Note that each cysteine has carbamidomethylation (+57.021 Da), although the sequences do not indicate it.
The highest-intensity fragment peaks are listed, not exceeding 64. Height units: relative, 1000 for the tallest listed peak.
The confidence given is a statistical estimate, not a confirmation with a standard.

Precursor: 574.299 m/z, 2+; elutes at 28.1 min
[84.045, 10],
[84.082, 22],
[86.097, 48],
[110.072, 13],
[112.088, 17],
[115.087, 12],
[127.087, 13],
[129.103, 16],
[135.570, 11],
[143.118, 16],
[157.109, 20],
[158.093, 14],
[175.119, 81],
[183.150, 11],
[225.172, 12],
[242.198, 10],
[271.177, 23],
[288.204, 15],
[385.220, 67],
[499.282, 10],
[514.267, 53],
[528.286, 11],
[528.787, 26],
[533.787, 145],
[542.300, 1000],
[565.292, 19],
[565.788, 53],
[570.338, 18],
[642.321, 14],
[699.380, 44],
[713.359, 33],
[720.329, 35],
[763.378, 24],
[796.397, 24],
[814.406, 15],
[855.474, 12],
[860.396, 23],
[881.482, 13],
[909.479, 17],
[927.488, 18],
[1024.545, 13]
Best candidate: RIDEGAAM(ox)IR - 99%
Theoretical neutral mass: 1146.5815 Da
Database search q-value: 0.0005
Species: Methanococcus maripaludis
Measured neutral mass: 1146.583 Da
Order taken from the database: R1-D3, G5-A6
Ions assigned: 175.119: y1 +R; 288.204: y2 +I; 763.378: y7; 385.220: b3 +RID; 514.267: b4 +E; 642.321: b6 +GA; 713.359: b7 +A; 860.396: b8 +M(ox); 157.109: y1-H2O; 158.093: y1-NH3; 271.177: y2-NH3; 570.338: y6-CH4SO; 699.380: y7-CH4SO; 814.406: y8-CH4SO; 927.488: y9-CH4SO; 796.397: b8-CH4SO; 909.479: b9-CH4SO; 242.198: a2; 542.300: precursor-CH4SO++; 565.292: precursor-H2O++; 565.788: precursor-NH3++; 84.045: imm. E-H2O; 86.097: imm. L/I; 112.088: imm. R-NH3

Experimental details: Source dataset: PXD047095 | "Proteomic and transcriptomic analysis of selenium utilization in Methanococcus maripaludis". The sample material stems from Methanococcus maripaludis. The digesting enzyme was trypsin. The fragmentation method was HCD, and the measurements were made on Q Exactive.